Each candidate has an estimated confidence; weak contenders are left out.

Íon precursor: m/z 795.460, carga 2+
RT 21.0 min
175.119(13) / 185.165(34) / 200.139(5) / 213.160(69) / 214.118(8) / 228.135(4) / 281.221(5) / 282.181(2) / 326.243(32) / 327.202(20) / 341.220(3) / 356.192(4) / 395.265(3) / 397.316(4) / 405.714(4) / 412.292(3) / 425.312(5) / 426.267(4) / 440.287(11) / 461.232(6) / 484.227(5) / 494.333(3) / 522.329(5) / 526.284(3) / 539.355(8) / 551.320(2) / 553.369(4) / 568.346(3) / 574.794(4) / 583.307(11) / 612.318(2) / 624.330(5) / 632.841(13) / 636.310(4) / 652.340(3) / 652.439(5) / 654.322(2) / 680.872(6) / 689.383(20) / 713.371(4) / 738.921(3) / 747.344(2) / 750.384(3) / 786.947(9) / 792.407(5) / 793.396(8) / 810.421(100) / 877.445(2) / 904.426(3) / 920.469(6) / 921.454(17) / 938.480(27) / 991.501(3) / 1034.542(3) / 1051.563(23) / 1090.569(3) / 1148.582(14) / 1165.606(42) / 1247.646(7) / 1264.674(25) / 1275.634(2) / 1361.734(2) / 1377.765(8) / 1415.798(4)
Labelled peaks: y1 (175.119), y3 (484.227), y4 (612.318), y5 (713.371), y6 (810.421), y6++ (405.714), y7 (938.480), y8 (1051.563), y8++ (526.284), y9 (1165.606), y9++ (583.307), y10 (1264.674), y10++ (632.841), y11 (1377.765), y11++ (689.383), y12++ (738.921), b2 (213.160), b3 (326.243), b4 (425.312), b5 (539.355), b6 (652.439), b12 (1415.798), y6-H2O (792.407), y6-NH3 (793.396), y7-H2O (920.469), y7-NH3 (921.454), y7-NH3++ (461.232), y8-NH3 (1034.542), y9-NH3 (1148.582), y9-NH3++ (574.794), y10-NH3 (1247.646), y10-NH3++ (624.330), y11-NH3++ (680.872), b5-NH3 (522.329), a2 (185.165), a4 (397.316), prec-NH3++ (786.947), internal NL-CO (200.139), internal VN (214.118), internal NL (228.135), internal IVN (327.202), internal NLQ (356.192), internal VIVN (426.267), internal IVNL (440.287), internal PTKH[+57.0215]D (636.310)
Best hit: LVIVNLQPTKH[+57.0215]DR (confidence 55%); else LVIVNLQPTKHD[+57.0215]R (confidence 20%)
Localization is not certain.
Neutral mass: 1588.905 Da

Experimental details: Sample source (organism): Homo sapiens. The study asks how SIRT6 and the anaphase-promoting complex (APC/C) regulate each other during mitosis. HEK293T cells stably expressing FLAG-tagged SIRT6 or an empty vector were arrested in mitosis with paclitaxel, and anti-FLAG immunoprecipitates were analysed by affinity purification mass spectrometry to find SIRT6 interaction partners. Experimental condition: strain: HEK293T; material: cells; treatment: paclitaxel (mitotic arrest); time: mitosis; medium: DMEM with 10% fetal bovine serum; extract: anti-FLAG immunoprecipitation, in-gel digest. The peptides result from digestion with trypsin. Mass spectrometer Q Exactive HF, fragmentation HCD.